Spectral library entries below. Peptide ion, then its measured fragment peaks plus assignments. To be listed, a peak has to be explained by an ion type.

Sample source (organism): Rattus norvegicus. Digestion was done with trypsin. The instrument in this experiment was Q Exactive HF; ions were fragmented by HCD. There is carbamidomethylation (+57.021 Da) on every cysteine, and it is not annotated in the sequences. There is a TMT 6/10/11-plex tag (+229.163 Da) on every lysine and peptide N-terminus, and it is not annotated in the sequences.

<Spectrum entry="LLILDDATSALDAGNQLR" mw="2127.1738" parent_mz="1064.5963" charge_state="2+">
<mz>175.119 230.171 315.261 343.256 428.345 456.340 541.429 569.424 658.365 682.511 773.395 797.534 886.485 912.561 957.519 983.602 1044.553 1055.600 1056.088 1084.659 1145.599 1171.681 1216.625 1242.719 1331.651 1446.691 1470.827 1559.760 1672.861 1785.955 1786.972</mz>
<abundance>0.22 0.61 0.23 0.63 0.08 0.76 0.07 0.68 1.00 0.30 0.12 0.46 0.07 0.37 0.11 0.13 0.10 0.18 0.23 0.10 0.12 0.06 0.34 0.09 0.31 0.25 0.27 0.35 0.19 0.13 0.17</abundance>
<ion>"y1" "intact tag" "a1" "b1" "a2" "b2" "a3" "b3" "y6" "b4" "y7" "b5" "y8" "b6" "y9" "b7" "y10" "precursor-H2O++" "precursor-NH3++" "b8" "y11" "b9" "y12" "b10" "y13" "y14" "b12" "y15" "y16" "y17" "y17 isotope"</ion>
</Spectrum>
Est. probability: 99%

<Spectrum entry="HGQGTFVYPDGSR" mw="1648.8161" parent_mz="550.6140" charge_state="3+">
<mz>110.072 120.081 136.076 158.093 175.119 230.171 266.130 276.659 305.170 319.173 346.688 355.693 367.229 420.223 429.226 434.202 531.253 552.313 609.332 692.369 694.317 710.381 793.385 829.453 857.455 940.456 956.509</mz>
<abundance>0.61 0.61 0.54 0.12 0.64 0.65 0.25 0.17 0.13 0.67 0.70 0.28 0.15 0.21 0.18 0.13 1.00 0.16 0.13 0.24 0.59 0.29 0.28 0.10 0.29 0.13 0.14</abundance>
<ion>"Imm-H" "Imm-F" "Imm-Y" "y1-NH3" "y1" "intact tag" "y5++" "b3++" "b4++" "y3" "b5-H2O++" "b5++" "b1" "b6-H2O++" "b6++" "y4" "y5" "b3" "b4" "b5-H2O" "y6" "b5" "y7" "a6" "b6" "y8" "b7"</ion>
</Spectrum>
Est. probability: 99%